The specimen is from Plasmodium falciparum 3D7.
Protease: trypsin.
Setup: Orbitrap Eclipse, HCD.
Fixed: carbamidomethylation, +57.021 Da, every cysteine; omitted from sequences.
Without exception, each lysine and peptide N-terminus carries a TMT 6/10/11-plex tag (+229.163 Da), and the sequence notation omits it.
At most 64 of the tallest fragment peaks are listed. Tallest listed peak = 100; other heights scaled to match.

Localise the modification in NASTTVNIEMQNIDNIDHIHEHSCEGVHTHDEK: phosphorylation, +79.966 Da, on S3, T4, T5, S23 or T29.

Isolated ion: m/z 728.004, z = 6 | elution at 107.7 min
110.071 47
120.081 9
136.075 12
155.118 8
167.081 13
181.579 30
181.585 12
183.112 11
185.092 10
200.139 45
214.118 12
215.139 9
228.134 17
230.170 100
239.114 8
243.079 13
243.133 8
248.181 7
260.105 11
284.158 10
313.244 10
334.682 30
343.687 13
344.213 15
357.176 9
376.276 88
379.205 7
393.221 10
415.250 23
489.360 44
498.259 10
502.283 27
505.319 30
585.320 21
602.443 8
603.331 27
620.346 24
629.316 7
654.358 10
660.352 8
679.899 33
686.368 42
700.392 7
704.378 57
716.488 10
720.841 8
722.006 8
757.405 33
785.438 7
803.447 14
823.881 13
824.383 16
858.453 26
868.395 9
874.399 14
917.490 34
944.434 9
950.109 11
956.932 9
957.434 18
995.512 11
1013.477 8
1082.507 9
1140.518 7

The residue carrying it is S23: NASTTVNIEMQNIDNIDHIHEHS[Phospho]CEGVHTHDEK. y6++ at 498.259, y5 at 858.453 and y6 at 995.512 can be explained by S23 but not by T29. Localization to S23 is in line with b5 at 704.378, b6 at 803.447 and b7 at 917.490; localization to T5 is not. Compatible with b5 at 704.378, b6 at 803.447 and b7 at 917.490: S23. Not compatible: T4.

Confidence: 99%
Explained peaks: cleaved tag = 230.170 | y1 = 376.276 | b5 = 704.378 | imm H = 110.071 | internal NI-CO = 200.139 | b5-H2O = 686.368 | b7 = 917.490 | y4 = 757.405 | y2 = 505.319 | b3 = 502.283 | b4 = 603.331 | y5 = 858.453 | y3 = 620.346 | b2 = 415.250 | b4-H2O = 585.320 | y14-H3PO4++ isotope = 957.434 | internal NI = 228.134 | y12-H3PO4++ isotope = 824.383 | b1 = 344.213 | b6 = 803.447 | y12-H3PO4++ = 823.881 | internal VN = 214.118 | internal MQ = 260.105 | y6 = 995.512 | y6++ = 498.259 | internal NIE = 357.176 | y14-H3PO4++ = 956.932 | internal IE-CO = 215.139 | y10++ = 720.841 | internal IE = 243.133 | internal HT = 239.114 | y15-H3PO4++ = 1013.477 | y4++ = 379.205 | b6-H2O = 785.438